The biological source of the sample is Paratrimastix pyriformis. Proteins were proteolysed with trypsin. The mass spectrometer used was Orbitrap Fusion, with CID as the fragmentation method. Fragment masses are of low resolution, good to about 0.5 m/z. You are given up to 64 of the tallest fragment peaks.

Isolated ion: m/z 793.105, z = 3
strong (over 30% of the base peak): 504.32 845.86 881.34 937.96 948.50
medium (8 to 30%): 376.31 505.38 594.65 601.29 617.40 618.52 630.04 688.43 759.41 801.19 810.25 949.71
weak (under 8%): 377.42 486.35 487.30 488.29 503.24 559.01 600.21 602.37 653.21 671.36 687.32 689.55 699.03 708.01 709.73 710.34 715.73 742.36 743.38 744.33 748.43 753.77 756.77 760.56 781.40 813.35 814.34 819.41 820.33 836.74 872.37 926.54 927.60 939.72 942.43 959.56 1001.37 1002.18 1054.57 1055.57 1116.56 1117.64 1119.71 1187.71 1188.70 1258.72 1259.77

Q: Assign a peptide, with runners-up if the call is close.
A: (tmt)-NTGVFAEPAAAC(cam)SLAALQK(tmt)
Match confidence: 0.99

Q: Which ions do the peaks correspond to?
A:
| m/z | ion |
|---|---|
| 376.31 | y1 |
| 377.42 | y1 isotope |
| 486.35 | y2-H2O |
| 487.30 | y2-NH3 |
| 488.29 | y2-NH3 isotope |
| 504.32 | y2 |
| 505.38 | y2 isotope |
| 594.65 | b10^2 |
| 601.29 | b4 |
| 602.37 | b4 isotope |
| 617.40 | y3 |
| 618.52 | y3 isotope |
| 630.04 | b11^2 |
| 688.43 | y4 |
| 689.55 | y4 isotope |
| 744.33 | b13-H2O^2 |
| 748.43 | b5 |
| 759.41 | y5 |
| 760.56 | y5 isotope |
| 810.25 | b14^2 |
| 819.41 | b6 |
| 820.33 | b6 isotope |
| 845.86 | b15^2 |
| 881.34 | b16^2 |
| 937.96 | b17^2 |
| 948.50 | b7 |
| 959.56 | y7 |
| 1116.56 | b9 |
| 1117.64 | b9 isotope |
| 1119.71 | y8 |
| 1187.71 | b10 |
| 1188.70 | b10 isotope |
| 1258.72 | b11 |
| 1259.77 | b11 isotope |

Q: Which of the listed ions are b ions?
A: b4, b5, b6, b7, b9, b10, b11, b14, b15, b16 and b17.

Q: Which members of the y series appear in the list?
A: y1, y2, y3, y4, y5, y7 and y8.

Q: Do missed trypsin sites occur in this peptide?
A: Zero.

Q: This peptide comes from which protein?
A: Threonine synthase (PAPYR_2661, A0ABQ8UNS8), residues 357 to 375.